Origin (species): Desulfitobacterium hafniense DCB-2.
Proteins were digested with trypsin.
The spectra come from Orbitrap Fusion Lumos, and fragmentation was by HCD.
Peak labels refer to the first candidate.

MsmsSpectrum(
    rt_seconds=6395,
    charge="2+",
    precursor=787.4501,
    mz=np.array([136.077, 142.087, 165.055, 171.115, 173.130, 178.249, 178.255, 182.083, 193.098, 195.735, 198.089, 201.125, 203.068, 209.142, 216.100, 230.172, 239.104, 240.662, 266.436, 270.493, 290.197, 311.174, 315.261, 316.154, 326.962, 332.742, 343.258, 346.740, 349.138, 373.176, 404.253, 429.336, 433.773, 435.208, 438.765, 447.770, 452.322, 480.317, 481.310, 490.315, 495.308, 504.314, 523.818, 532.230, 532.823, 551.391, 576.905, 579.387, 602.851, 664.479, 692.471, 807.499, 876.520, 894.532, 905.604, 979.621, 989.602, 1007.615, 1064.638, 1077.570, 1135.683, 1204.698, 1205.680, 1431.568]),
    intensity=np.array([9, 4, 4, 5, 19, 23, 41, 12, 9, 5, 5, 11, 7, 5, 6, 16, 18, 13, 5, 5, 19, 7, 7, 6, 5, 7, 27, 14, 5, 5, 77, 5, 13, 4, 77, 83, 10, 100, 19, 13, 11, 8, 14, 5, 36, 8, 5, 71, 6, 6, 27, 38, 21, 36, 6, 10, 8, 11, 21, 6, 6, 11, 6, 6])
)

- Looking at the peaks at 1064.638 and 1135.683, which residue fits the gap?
  The spacing comes out at 71.045. That corresponds to alanine (A), residue mass 71.037.

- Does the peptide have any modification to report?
  Yes, as follows: a TMT 6/10/11-plex tag on the N-terminus.

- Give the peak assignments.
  [(182.08, "y1 +Y"), (239.10, "y2 +G"), (343.26, "b1 +(tmt)-I"), (480.32, "b2 +H"), (579.39, "b3 +V"), (692.47, "b4 +I"), (807.50, "b5 +D"), (894.53, "b6 +S"), (447.77, "b6(2+)"), (1007.62, "b7 +L"), (504.31, "b7(2+)"), (1064.64, "b8 +G"), (532.82, "b8(2+)"), (1135.68, "b9 +A"), (876.52, "b6-H2O"), (438.77, "b6-H2O(2+)"), (989.60, "b7-H2O"), (495.31, "b7-H2O(2+)"), (523.82, "b8-H2O(2+)"), (1204.70, "b10-H2O"), (602.85, "b10-H2O(2+)"), (315.26, "a1"), (452.32, "a2"), (551.39, "a3"), (664.48, "a4"), (979.62, "a7"), (171.12, "int. LG"), (173.13, "int. SL-CO"), (198.09, "int. GAS-H2O"), (201.13, "int. SL"), (203.07, "int. DS"), (216.10, "int. GAS"), (316.15, "int. IDS"), (373.18, "int. DSLG"), (136.08, "immonium Y"), (230.17, "tag ion")]

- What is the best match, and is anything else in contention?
    (tmt)-IHVIDSLGASLGY: very high, 99%